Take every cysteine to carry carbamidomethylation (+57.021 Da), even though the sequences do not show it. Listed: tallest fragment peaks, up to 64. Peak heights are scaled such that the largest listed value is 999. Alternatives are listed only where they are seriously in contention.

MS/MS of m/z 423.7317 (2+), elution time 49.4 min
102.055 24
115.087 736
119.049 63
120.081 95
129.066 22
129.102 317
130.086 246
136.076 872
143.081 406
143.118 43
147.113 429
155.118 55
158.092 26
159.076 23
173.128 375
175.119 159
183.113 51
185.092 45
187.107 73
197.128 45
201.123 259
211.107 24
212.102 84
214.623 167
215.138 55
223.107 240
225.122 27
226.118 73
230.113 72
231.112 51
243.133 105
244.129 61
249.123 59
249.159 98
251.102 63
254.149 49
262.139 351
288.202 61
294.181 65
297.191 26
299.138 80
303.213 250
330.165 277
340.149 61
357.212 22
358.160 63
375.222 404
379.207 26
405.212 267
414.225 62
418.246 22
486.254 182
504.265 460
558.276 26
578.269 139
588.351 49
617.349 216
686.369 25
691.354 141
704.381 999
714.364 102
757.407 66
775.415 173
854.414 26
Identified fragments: 147.113 y(1)+ +K | 262.139 y(2)+ +D | 375.222 y(3)+ +L | 504.265 y(4)+ +E | 617.349 y(5)+ +L | 704.381 y(6)+ +S | 775.415 y(7)+ +A | 143.081 b(2)+ +AA | 230.113 b(3)+ +S | 129.102 y(1)-H2O+ | 130.086 y(1)-NH3+ | 244.129 y(2)-H2O+ | 357.212 y(3)-H2O+ | 486.254 y(4)-H2O+ | 686.369 y(6)-H2O+ | 757.407 y(7)-H2O+ | 379.207 y(7)-H2O++ | 212.102 b(3)-H2O+ | 115.087 a(2)+ | 159.076 internal AS | 173.128 internal SL-CO | 183.113 internal SL-H2O | 201.123 internal SL | 215.138 internal LE-CO | 225.122 internal LE-H2O | 243.133 internal LE | 330.165 internal SLE | 340.149 internal ELD-H2O | 358.160 internal ELD | 102.055 immonium E
Potential peptides:
#1 AASLELDK (prob. 0.99)
PTMs: none | Elemental formula: C36H63N9O14 | Calculated monoisotopic mass: 845.4494 Da | Intensity explained: 64% | Source protein: DUF1931 family protein (NAMH_0106, B9L7D5) | Location: 17-24 | Observed mass: 845.449 Da | Order not fixed by the main ion series: none

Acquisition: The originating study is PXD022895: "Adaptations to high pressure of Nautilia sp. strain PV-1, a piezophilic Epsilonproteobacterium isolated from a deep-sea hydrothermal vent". Derived from Nautilia sp. PV-1. The sample: strain: PV-1; material: cells; genome: NZ_CP026530. For digestion, trypsin was used. The experiment used Q Exactive HF as its mass spectrometer.